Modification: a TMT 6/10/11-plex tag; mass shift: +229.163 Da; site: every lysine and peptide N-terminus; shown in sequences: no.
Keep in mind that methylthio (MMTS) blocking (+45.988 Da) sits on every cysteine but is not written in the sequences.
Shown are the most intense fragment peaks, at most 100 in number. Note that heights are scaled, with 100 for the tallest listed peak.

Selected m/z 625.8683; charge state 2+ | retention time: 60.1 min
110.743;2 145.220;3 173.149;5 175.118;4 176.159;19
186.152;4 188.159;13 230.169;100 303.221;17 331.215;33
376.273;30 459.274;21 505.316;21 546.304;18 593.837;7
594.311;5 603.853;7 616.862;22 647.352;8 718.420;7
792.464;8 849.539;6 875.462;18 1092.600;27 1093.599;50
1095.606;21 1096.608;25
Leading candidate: TQSTVEK (99%)
Modifications: only the fixed ones; Molecular formula: C48[13C]8H97N11[15N]2O18; Calculated mass: 1249.7284 Da; Precursor error: -5.0 ppm; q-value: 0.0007; Protein: Glycerol kinase (Gk, Q63060); Protein's organism: Rattus norvegicus; Stretches of unproven order: none
Labelled peaks: 230.169 intact tag; 331.215 b1; 376.273 y1; 616.862 precursor-H2O++; 459.274 b2; 505.316 y2; 546.304 b3; 875.462 b6; 303.221 a1; 792.464 y5; 647.352 b4

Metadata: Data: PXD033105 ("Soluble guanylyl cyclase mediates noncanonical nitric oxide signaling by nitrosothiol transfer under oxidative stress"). The study covers Mus musculus and Rattus norvegicus. Proteins digested with trypsin, TMT 10-plex labelled, pooled, high-pH RP fractionated; biotinylated (formerly S-nitrosated) peptides enriched by avidin affinity; nano-LC C18 on Orbitrap, data-dependent CID MS/MS. Proteolysis: trypsin. Measured on Q Exactive HF.